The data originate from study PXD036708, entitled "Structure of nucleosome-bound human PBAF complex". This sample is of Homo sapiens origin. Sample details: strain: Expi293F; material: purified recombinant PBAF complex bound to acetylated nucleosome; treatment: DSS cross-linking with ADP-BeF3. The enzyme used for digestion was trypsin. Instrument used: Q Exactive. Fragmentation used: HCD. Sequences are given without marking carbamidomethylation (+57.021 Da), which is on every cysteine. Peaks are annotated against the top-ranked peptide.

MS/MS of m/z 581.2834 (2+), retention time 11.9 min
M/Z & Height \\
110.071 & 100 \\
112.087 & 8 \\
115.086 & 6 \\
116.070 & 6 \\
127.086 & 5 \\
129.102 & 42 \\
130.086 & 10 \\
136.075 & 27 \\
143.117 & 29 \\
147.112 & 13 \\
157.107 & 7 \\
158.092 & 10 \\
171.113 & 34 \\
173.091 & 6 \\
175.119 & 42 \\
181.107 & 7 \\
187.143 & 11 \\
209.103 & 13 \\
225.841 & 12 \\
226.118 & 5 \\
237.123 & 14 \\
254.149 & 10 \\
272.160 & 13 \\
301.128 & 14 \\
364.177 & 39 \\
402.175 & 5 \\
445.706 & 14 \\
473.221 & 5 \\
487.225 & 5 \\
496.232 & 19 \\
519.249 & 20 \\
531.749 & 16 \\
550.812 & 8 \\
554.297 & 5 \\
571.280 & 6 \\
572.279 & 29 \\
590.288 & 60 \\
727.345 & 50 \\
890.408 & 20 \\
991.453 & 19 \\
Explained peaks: 110.071 imm(H), 112.087 imm(R-17), 136.075 imm(Y), 143.117 a2, 157.107 y1-18, 158.092 y1-17, 171.113 b2, 173.091 int(AT), 175.119 y1, 181.107 int(HA-28), 209.103 int(HA), 254.149 b3-18, 272.160 b3, 301.128 int(YH), 364.177 y6(2+), 402.175 int(TYH), 445.706 y7(2+), 487.225 y8-18(2+), 496.232 y8(2+), 519.249 y4, 531.749 y9(2+), 572.279 b5, 590.288 y5, 727.345 y6, 890.408 y7, 991.453 y8
Peptide call: VATYHANTER [almost certain]
Modifications: none
Mass error: -4.5 ppm
Bond coverage: 7 of 9
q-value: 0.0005
Precursor neutral mass: 1160.552 Da
Peptide ends: one end was not made by the enzyme